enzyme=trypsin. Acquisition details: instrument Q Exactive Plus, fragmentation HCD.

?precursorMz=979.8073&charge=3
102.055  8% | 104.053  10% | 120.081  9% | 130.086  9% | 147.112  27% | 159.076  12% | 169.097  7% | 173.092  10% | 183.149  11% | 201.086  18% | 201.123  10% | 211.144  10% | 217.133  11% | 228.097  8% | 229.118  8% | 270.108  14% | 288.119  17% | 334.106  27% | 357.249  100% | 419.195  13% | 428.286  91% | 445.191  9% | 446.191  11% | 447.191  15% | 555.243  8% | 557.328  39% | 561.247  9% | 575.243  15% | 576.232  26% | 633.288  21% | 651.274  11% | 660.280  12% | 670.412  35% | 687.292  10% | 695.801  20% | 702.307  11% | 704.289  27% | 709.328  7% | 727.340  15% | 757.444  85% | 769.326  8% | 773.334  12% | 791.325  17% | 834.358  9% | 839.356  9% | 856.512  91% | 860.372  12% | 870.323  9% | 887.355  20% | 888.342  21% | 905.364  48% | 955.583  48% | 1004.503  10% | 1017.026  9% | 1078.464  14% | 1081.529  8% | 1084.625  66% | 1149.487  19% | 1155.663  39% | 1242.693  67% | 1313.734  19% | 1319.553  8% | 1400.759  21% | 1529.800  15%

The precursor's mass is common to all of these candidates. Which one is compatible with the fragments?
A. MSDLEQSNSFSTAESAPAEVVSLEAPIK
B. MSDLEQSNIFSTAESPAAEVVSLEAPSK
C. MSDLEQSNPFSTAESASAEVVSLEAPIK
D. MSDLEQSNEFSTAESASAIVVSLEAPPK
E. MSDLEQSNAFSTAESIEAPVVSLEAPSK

Answer: C
Matched fragment ions of the b and y series: 17 for A, 8 for B, 22 for C, 8 for D and 8 for E.

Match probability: 99%
Fragment assignments:
  147.112 y1
  357.249 y3
  428.286 y4
  557.328 y5
  670.412 y6
  757.444 y7
  856.512 y8
  955.583 y9
  1084.625 y10
  1155.663 y11
  1242.693 y12
  1313.734 y13
  1400.759 y14
  1529.800 y15
  1017.026 y20^2
  334.106 b3
  447.191 b4
  576.232 b5
  704.289 b6
  791.325 b7
  905.364 b8
  1149.487 b10
  130.086 y1-NH3
  887.355 b8-H2O
  888.342 b8-NH3
  1319.553 b12-H2O
  419.195 a4
  159.076 SA internal
  169.097 AP internal
  173.092 TA internal
  183.149 PI-CO internal
  201.086 AE internal
  201.123 SL internal
  211.144 PI internal
  229.118 DL internal
  270.108 AES-H2O internal
  288.119 AES internal
  445.191 SDLE internal
  633.288 PFSTAE internal
  102.055 Imm-E
  104.053 Imm-M
  120.081 Imm-F